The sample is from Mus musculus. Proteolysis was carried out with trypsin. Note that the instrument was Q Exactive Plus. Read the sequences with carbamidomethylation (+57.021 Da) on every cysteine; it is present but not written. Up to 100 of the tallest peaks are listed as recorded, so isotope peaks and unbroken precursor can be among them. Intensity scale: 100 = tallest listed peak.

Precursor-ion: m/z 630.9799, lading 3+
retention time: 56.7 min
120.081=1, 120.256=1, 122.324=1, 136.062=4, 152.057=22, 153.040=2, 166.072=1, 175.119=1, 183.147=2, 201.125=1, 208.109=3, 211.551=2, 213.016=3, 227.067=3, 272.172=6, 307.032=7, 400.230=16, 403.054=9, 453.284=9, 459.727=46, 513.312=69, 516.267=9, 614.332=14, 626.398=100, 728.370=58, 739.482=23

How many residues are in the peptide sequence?
The peptide has 16 residues.

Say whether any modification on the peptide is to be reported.
Yes - phosphorylation on S9.

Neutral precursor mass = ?
1889.918 Da, the result of (m/z minus 1.00728) times 3.

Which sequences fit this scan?
RAELSGNCS(+79.97)PLLIQPR (0.99)

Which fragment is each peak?
m/z 175.119: y1
m/z 201.125: internal LS
m/z 272.172: y2
m/z 400.230: y3
m/z 453.284: y8-98^2+
m/z 513.312: y4
m/z 614.332: b6
m/z 626.398: y5
m/z 728.370: b7
m/z 739.482: y6

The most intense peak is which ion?
The peak at m/z 626.398 comes from y5, that is, the last 5 residues (LIQPR), charge 1+.

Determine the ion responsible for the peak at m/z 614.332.
The annotation at m/z 614.332 is b6, which stands for the first 6 residues (RAELSG), charge 1+.